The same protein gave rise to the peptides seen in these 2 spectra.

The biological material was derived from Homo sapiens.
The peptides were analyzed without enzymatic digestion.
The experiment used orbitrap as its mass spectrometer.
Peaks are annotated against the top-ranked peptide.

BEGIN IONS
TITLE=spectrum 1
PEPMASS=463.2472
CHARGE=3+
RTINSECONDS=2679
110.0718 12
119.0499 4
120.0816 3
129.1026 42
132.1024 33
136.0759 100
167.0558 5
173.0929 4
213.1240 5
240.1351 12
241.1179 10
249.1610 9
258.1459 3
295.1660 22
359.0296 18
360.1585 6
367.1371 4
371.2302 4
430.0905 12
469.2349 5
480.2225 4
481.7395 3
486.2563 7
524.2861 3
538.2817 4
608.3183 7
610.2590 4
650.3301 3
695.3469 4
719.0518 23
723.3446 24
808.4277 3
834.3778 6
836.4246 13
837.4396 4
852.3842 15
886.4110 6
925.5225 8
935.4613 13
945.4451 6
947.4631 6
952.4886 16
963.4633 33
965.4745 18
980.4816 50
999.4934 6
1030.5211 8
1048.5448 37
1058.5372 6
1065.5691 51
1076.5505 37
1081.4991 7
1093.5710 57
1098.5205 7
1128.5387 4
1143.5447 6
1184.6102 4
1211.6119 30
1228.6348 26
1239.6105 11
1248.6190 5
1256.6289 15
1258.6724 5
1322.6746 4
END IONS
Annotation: y1 (132.10); y2 (295.17); b2 (258.15); b3 (371.23); b4 (486.26); b8 (980.48); b9 (1093.57); b10 (1256.63); y8-H2O (999.49); b2-H2O (240.14); b2-NH3 (241.12); b4-NH3 (469.23); b8-NH3 (963.46); b8-H2O^2 (481.74); b9-H2O^2 (538.28); b10-NH3 (1239.61); a8 (952.49); a9 (1065.57); a10 (1228.63); NDH internal (367.14); NDHL internal (480.22); immonium H (110.07); immonium Y (136.08)
Match: KEIDKNDHLYI (confidence 0.99)

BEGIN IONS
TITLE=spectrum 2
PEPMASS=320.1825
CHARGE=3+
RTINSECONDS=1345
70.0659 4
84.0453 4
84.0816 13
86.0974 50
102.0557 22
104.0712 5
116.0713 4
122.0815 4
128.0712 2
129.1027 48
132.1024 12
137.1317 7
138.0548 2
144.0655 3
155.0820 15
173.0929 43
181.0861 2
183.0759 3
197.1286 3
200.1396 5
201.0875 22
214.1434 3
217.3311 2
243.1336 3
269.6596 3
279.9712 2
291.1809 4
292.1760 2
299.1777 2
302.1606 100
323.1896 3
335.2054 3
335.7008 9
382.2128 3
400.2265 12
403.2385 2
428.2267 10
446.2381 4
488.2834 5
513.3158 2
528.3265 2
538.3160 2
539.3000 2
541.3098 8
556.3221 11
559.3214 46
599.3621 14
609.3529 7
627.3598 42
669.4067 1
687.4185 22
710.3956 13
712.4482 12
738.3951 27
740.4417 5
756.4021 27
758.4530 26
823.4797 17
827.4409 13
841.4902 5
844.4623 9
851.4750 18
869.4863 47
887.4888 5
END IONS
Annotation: y1 (132.10); y4 (488.28); y5 (559.32); y6 (687.42); y7 (758.45); y8 (887.49); b2 (201.09); b6 (627.36); b8 (827.44); y2-H2O (243.13); y5-H2O (541.31); y6-H2O (669.41); y6-H2O^2 (335.21); y6-NH3^2 (335.70); y7-H2O (740.44); y8-H2O (869.49); b2-H2O (183.08); b4-H2O (382.21); b6-H2O (609.35); a2 (173.09); a6 (599.36); AK internal (200.14); ARAE internal (428.23); immonium E-H2O (84.05); immonium K-NH3 (84.08); immonium L/I (86.10); immonium E (102.06)
Match: AEAKARAEI (confidence 0.99)

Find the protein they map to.
Melanoma-associated antigen D2 (MAGED2, Q9UNF1).

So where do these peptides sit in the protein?
KEIDKNDHLYI (337-347), AEAKARAEI (491-499).

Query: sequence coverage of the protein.
3% of the sequence (20 out of 606 residues).